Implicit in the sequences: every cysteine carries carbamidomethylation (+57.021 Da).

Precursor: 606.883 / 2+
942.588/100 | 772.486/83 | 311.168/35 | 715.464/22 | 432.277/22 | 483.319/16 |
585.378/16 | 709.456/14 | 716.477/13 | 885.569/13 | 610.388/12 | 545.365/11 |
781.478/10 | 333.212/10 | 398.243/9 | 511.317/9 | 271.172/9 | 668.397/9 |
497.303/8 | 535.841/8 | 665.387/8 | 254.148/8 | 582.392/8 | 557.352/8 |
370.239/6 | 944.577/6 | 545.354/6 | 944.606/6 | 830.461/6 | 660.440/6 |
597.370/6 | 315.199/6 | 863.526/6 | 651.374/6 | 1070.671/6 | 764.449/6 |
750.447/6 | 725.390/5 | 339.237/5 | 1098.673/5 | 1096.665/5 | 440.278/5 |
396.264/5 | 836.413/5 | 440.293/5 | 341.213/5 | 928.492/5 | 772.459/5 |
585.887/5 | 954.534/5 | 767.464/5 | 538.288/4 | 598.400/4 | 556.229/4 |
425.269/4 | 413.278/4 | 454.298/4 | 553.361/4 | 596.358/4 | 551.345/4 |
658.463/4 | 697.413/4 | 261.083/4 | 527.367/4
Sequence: VK[Carbamyl]GLGGLIVVSK (80%); [Carbamyl]-VKGLGGLIVVSK (10%)
The doubt is over which residue is modified.
Neutral mass: 1211.751 Da
Annotated peaks (first sequence): 333.212 (y3), 432.277 (y4), 545.365 (y5), 658.463 (y6), 715.464 (y7), 772.486 (y8), 885.569 (y9), 942.588 (y10), 557.352 (y11++), 271.172 (b2), 668.397 (b7), 781.478 (b8), 315.199 (y3-H2O), 1096.665 (y11-NH3), 254.148 (b2-NH3), 311.168 (b3-NH3), 538.288 (b6-NH3), 651.374 (b7-NH3), 764.449 (b8-NH3), 863.526 (b9-NH3), 341.213 (internal LGGL)

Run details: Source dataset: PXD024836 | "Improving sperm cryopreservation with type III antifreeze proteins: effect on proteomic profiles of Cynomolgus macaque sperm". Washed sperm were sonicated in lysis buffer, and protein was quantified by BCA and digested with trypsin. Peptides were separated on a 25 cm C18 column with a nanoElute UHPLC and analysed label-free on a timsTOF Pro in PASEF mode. Recorded for this sample: organism: Macaca fascicularis; material: sperm. Peptides were produced with trypsin as the protease. Recorded on timsTOF Pro.